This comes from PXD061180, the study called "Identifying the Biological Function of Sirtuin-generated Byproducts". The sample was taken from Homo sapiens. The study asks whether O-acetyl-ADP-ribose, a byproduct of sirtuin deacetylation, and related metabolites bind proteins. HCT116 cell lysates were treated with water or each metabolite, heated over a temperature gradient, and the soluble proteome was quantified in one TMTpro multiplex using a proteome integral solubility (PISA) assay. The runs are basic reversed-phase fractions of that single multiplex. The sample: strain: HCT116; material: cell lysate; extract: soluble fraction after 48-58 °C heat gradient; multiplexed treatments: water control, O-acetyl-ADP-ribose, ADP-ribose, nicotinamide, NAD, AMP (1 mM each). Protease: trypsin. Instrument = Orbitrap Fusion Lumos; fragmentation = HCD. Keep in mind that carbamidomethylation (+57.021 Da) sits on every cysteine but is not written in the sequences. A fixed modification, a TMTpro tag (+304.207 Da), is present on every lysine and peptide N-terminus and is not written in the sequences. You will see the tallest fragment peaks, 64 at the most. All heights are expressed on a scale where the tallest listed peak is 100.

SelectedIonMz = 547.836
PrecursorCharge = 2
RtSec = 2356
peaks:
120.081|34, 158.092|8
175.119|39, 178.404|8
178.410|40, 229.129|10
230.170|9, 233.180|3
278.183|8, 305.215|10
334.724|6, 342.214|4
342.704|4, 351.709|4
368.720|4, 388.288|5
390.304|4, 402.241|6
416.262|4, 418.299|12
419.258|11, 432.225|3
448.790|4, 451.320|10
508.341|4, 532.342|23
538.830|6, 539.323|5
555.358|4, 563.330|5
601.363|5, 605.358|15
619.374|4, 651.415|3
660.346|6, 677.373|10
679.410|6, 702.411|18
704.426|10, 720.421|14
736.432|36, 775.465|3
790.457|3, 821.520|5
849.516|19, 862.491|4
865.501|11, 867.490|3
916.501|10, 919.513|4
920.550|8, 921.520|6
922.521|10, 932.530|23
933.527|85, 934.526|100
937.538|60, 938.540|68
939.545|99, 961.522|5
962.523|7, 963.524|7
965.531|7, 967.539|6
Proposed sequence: LNFGLAR
Probability: 0.99
PTMs: only the fixed ones
Theoretical neutral mass: 1093.6569 Da
Matched intensity: 26%
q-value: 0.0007
Species: Homo sapiens
Measured neutral mass: 1093.657 Da
Peak annotations: y1 (175.12) | y4 (416.26) | y5 (563.33) | y6 (677.37) | b1 (418.30) | b2 (532.34) | b3 (679.41) | b4 (736.43) | b5 (849.52) | b6 (920.55) | y1-NH3 (158.09) | y2-NH3 (229.13) | y3-NH3 (342.21) | y6-NH3 (660.35) | a1 (390.30) | a3 (651.42) | a5 (821.52) | prec-H2O++ (538.83) | prec-NH3++ (539.32) | internal NFGL (432.23) | imm(F) (120.08) | whole tag (305.22)